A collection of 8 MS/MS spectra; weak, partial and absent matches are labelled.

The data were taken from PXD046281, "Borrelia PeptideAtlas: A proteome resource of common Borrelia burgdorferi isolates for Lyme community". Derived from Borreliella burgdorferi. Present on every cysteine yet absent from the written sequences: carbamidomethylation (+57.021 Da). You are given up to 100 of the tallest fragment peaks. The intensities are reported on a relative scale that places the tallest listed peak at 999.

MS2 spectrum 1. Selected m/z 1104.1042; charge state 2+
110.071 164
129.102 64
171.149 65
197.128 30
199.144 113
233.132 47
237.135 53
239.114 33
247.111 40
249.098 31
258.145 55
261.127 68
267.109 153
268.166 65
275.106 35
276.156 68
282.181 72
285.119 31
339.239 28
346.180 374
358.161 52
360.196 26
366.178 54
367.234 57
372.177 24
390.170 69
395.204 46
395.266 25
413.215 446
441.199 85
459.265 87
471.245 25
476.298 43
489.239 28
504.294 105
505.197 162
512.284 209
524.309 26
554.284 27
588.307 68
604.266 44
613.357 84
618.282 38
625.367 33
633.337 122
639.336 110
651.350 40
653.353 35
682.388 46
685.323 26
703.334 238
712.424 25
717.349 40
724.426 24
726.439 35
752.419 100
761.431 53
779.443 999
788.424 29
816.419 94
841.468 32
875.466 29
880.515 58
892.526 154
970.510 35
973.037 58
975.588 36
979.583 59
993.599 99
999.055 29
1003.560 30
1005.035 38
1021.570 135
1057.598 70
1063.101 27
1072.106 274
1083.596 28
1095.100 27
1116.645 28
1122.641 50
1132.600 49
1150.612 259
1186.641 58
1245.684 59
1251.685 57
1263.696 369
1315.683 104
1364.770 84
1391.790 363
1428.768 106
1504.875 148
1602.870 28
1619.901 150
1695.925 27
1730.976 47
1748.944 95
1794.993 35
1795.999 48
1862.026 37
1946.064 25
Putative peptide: VVM(ox)LEDIKLEEIPGIVHEK (prob. 99%)
Formula: C99H167N23O31S
Peak labels: y7+ (779.443), y3+ (413.215), b3+ (346.180), y11+ (1263.696), y12+ (1391.790), precursor-CH4SO++ (1072.106), y10+ (1150.612), b6+ (703.334), y4+ (512.284), imm H (110.071), int M(ox)LED (505.197), y8+ (892.526), int HE (267.109), y14+ (1619.901), y13+ (1504.875), y9+ (1021.570), int PGIVHE (633.337), b2+ (199.144), b6-CH4SO+ (639.336), b12+ (1428.768), int PGIVH (504.294), b11+ (1315.683), b7-CH4SO+ (752.419), b9-CH4SO+ (993.599), y15+ (1748.944), b7+ (816.419), b4+ (459.265), b12-CH4SO+ (1364.770), b3-CH4SO+ (282.181), b9+ (1057.598), int M(ox)LE (390.170), int M(ox)L (261.127), b5+ (588.307), y2+ (276.156), a2+ (171.149), int IPG (268.166), y1-H2O+ (129.102), y11-H2O+ (1245.684), b8-CH4SO+ (880.515), y17-CH4SO++ (973.037), b10+ (1186.641), b11-CH4SO+ (1251.685), int PGIV (367.234), y2-H2O+ (258.145), int VHE (366.178), int VH (237.135), y7-H2O+ (761.431), int LED (358.161), b10-CH4SO+ (1122.641), y10-H2O+ (1132.600), b16+ isotope (1795.999), b16-CH4SO+ (1730.976), int M(ox)L-CO (233.132), y6+ (682.388), y3-H2O+ (395.204), int VM(ox) (247.111), y17++ (1005.035), y16+ (1862.026), b16+ (1794.993), y5+ (625.367), int HE-CO (239.114), int HE-H2O (249.098), y9-H2O+ (1003.560), a7+ (788.424), y14-NH3+ (1602.870), int VM(ox)LE (489.239), precursor-H2O++ (1095.100), b15+ (1695.925), int VM(ox)L (360.196), b6-H2O+ (685.323), b5-CH4SO+ (524.309), b4-CH4SO+ (395.266), int LEDI (471.245), int LEE (372.177)

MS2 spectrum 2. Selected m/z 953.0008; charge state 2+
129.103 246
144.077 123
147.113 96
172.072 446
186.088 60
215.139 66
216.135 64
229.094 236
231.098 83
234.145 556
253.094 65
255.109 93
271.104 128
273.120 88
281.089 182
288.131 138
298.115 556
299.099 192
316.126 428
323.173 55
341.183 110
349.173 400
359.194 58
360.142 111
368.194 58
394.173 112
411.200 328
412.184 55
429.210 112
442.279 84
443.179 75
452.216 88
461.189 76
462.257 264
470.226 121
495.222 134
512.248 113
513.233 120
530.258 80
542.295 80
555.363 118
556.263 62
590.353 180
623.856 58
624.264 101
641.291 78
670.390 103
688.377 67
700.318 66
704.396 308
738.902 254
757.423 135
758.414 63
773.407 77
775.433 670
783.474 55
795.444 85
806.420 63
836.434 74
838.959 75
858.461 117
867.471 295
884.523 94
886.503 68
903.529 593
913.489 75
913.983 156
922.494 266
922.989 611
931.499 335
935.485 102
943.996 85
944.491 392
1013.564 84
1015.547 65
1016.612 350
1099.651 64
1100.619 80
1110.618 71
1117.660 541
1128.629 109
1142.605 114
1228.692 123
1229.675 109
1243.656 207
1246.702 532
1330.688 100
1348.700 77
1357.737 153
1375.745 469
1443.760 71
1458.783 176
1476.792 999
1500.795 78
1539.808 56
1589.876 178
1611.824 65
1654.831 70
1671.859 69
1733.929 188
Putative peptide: (ac)-Q(deam)GSITEETLKANKLDSK (prob. 90%)
Formula: C80H137N21O32
Peak labels: y13+ (1476.792), y7+ (775.433), y8+ (903.529), y2+ (234.145), y10+ (1117.660), y11+ (1246.702), y12+ (1375.745), y3+ (349.173), precursor-NH3++ (944.491), y9+ (1016.612), y6+ (704.396), y16++ (867.471), y4+ (462.257), y13++ (738.902), y1-H2O+ (129.103), y16+ (1733.929), y5+ (590.353), y14+ (1589.876), y13-H2O+ (1458.783), y12-H2O+ (1357.737), y7-H2O+ (757.423), y11-H2O+ (1228.692), y16-H2O++ (858.461), int TEE (360.142), y11-NH3+ (1229.675), y1+ (147.113), y14++ (795.444), precursor-H2O++ (943.996), int KANK (442.279), int TE (231.098), int TEET (461.189), y15++ (838.959), b15++ (836.434), b15-NH3+ (1654.831), b15+ (1671.859), y8-NH3+ (886.503), y12++ (688.377), int IT (215.139), y10-H2O+ (1099.651), y2-H2O+ (216.135), y7-NH3+ (758.414), int AN (186.088), int GSIT (359.194), y11++ (623.856), b14-NH3+ (1539.808)

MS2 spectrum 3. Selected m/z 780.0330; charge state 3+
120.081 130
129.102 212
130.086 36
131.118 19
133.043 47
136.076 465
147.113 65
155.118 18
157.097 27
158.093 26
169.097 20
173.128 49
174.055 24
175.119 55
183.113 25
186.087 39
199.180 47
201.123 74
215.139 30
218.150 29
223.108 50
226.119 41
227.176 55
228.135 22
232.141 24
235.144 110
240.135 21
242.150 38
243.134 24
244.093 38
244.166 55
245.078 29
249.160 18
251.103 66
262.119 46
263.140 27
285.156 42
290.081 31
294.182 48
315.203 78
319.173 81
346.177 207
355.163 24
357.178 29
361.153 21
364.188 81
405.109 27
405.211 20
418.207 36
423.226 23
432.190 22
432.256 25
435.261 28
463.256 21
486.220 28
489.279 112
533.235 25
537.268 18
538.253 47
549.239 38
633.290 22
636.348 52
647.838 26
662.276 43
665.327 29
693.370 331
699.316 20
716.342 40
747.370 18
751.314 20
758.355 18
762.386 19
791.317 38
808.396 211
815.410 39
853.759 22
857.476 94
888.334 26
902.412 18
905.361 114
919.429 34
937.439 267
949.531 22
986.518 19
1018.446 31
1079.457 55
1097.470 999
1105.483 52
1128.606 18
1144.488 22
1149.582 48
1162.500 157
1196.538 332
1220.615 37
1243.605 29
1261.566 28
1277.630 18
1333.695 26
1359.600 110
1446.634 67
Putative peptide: NAVNM(ox)GIVFNVGSLNEEDNER at M+1 (prob. 90%)
Formula: C96H153N29O37S
Peak labels: y10+ (1162.500), imm F (120.081), y7+ (905.361), y1+ (175.119), y9+ (1105.483), y5+ (662.276), b3+ (285.156), b7+ (716.342), b2+ (186.087), b8+ (815.410), y6+ (791.317), y3+ (418.207), y8+ (1018.446), y11+ (1261.566), y7-NH3+ (888.334), a2+ (158.093), y4+ (533.235), y10-H2O+ (1144.488), b7-NH3+ (699.316), precursor-CH4SO+++ (758.355)

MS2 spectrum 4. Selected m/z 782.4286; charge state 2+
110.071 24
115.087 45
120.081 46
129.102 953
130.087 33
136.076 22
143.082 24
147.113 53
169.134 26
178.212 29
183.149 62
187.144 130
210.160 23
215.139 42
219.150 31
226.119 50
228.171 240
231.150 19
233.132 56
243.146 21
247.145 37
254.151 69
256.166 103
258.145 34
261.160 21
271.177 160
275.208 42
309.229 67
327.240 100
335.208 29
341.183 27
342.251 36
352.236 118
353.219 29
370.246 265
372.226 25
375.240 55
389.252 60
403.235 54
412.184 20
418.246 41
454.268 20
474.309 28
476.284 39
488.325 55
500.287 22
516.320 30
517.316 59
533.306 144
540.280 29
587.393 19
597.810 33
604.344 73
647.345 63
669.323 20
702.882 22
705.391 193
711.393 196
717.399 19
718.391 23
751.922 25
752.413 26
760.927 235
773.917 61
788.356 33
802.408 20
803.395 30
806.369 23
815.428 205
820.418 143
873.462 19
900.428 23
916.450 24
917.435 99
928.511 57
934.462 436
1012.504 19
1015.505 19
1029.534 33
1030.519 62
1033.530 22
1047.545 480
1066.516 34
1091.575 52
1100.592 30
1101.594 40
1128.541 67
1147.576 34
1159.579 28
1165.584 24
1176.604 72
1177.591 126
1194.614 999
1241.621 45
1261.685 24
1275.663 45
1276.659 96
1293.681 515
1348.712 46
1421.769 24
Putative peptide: (ac)-VKVFLNDTAGSNKK at M+1 (prob. 90%)
Formula: C69H115N19O22
Peak labels: y11+ (1194.614), y1-H2O+ (129.102), y12+ (1293.681), y10+ (1047.545), y9+ (934.462), int KV (228.171), y13++ (711.393), y7+ (705.391), y5+ (533.306), y8+ (820.418), y11-NH3+ (1177.591), y9-NH3+ (917.435), y12-NH3+ (1276.659), y6+ (604.344), y11-H2O+ (1176.604), y12++ (647.345), y3+ (389.252), b4+ isotope (517.316), int KVF (375.240), a4+ (488.325), y1+ (147.113), imm F (120.081), y12-H2O+ (1275.663), y2+ (275.208), y4+ (476.284), int VF (247.145), y10-H2O+ (1029.534), y1-NH3+ (130.087), y11++ (597.810), int VF-CO (219.150), b4+ (516.320), y8-NH3+ (803.395), y3-NH3+ (372.226), y13+ (1421.769), y9-H2O+ (916.450), y13-NH3++ (702.882), int FL (261.160), int NK (243.146), y8-H2O+ (802.408)

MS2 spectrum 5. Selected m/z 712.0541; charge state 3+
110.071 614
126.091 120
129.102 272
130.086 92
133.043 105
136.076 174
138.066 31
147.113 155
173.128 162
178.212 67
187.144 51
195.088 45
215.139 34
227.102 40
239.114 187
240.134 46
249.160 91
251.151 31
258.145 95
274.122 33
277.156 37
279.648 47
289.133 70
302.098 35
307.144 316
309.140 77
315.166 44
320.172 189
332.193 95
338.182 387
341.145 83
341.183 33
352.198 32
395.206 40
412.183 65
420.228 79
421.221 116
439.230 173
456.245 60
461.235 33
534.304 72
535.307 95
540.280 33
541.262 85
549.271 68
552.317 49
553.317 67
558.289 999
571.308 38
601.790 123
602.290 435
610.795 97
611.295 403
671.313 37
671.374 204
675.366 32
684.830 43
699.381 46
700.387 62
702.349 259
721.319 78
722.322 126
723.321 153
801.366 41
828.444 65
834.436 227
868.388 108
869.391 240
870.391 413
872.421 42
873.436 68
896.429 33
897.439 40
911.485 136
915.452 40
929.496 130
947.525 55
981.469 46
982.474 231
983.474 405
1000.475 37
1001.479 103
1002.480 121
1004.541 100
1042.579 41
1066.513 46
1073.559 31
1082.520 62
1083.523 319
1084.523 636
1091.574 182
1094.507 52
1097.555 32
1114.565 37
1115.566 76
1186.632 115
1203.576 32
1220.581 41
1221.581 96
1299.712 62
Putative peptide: (ac)-IKEAESKTISGLYIPENAK at M+1 (prob. 98%)
Formula: C95H157N23O32
Peak labels: y5+ (558.289), y1-H2O+ (129.102), y7+ (834.436), y6+ (671.374), y10+ (1091.574), imm Y (136.076), y1+ (147.113), b8-H2O+ (911.485), b8+ (929.496), b11+ (1186.632), y9+ (1004.541), int ISG (258.145), y3+ (332.193), y1-NH3+ (130.086), y5-NH3+ (541.262), int PEN (341.145), int PENA (412.183), b7+ (828.444), b12+ (1299.712), b8-H2O++ (456.245), y8+ (947.525), y5++ (279.648), int ISG-H2O (240.134), y3-NH3+ (315.166), b9+ (1042.579), y4+ (461.235), y5-H2O+ (540.280), y10-H2O+ (1073.559)

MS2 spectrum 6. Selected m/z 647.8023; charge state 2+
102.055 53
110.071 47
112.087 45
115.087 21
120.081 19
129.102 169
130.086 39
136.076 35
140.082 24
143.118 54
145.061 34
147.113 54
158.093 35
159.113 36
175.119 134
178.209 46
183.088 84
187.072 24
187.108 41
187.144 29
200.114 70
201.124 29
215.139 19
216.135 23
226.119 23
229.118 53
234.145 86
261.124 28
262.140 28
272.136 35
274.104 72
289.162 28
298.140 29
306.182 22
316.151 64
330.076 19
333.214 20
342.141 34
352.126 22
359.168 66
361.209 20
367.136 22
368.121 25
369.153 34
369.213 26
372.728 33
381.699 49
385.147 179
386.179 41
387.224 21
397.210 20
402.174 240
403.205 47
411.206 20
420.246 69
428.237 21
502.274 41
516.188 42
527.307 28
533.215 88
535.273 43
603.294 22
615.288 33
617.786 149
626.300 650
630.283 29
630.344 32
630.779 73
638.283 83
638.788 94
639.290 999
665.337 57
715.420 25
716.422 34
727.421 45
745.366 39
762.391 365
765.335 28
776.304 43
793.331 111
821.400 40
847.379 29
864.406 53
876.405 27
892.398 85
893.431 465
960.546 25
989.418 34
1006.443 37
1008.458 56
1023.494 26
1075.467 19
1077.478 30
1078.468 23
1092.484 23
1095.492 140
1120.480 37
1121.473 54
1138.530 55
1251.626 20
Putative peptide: (ac)-RSDMPYVNNR at M+1 (prob. 90%)
Formula: C53H84N18O18S
Peak labels: precursor-NH3++ isotope (639.290), y7+ (893.431), y6+ (762.391), y9+ (1095.492), y1+ (175.119), precursor-NH3++ (638.788), y5+ (665.337), y8+ (1008.458), y6++ (381.699), y3+ (403.205), imm R-NH3 (112.087), y3-NH3+ (386.179), y4+ (502.274), y6-NH3+ (745.366), y1-NH3+ (158.093), y2-NH3+ (272.136), imm Y (136.076), y9-H2O+ (1077.478), y2+ (289.162), y7-NH3+ (876.405), y9-NH3+ (1078.468)

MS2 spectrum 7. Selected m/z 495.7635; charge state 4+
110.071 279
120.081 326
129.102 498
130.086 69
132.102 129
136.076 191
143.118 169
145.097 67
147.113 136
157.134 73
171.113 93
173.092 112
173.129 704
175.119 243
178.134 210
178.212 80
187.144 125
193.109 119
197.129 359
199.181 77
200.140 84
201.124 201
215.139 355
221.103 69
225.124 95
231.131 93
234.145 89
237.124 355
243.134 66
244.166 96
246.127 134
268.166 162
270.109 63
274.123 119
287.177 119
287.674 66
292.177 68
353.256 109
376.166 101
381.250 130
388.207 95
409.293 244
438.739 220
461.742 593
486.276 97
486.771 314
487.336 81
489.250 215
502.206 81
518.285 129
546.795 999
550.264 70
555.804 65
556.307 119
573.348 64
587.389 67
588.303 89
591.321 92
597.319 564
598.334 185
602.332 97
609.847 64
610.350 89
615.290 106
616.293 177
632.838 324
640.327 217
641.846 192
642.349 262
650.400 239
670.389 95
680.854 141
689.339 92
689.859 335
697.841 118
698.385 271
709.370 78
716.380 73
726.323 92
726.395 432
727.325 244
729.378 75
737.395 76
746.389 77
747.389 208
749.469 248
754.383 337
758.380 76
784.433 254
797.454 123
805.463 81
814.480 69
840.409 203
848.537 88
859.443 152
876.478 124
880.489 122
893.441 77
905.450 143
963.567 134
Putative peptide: SKCIINATGIFSDEIRR (prob. 99%)
Formula: C84H142N26O27S
Peak labels: y9++ (546.795), y7++ (461.742), y10++ (597.319), y12++ (689.859), imm F (120.081), y11++ (632.838), y1+ (175.119), b4+ (489.250), y7-NH3+ (905.450), y12-H2O++ (680.854), y8++ (518.285), y4++ (287.177), b3+ (376.166), b5+ (602.332), y6++ (388.207), y13-H2O++ (737.395), y6-NH3+ (758.380), b6+ (716.380), y4++ isotope (287.674), y4+ (573.348)

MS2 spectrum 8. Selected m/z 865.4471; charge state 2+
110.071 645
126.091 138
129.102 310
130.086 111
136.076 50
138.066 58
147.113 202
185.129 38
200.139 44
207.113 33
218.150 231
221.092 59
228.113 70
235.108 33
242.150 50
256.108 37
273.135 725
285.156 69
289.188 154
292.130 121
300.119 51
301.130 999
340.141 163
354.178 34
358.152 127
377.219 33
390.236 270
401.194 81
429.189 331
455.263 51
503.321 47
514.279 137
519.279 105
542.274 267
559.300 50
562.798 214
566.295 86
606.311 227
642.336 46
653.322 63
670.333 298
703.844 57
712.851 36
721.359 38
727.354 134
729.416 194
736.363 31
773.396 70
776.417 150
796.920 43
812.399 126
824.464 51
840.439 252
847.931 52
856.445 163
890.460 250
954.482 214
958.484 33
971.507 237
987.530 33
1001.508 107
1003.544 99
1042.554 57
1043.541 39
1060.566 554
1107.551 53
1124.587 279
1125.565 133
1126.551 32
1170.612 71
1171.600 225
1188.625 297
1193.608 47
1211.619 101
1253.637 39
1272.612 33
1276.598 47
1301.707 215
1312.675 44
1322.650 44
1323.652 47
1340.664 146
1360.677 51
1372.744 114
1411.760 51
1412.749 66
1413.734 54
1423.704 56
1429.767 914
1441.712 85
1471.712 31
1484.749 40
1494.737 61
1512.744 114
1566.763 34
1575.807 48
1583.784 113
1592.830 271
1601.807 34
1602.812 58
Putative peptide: no reliable match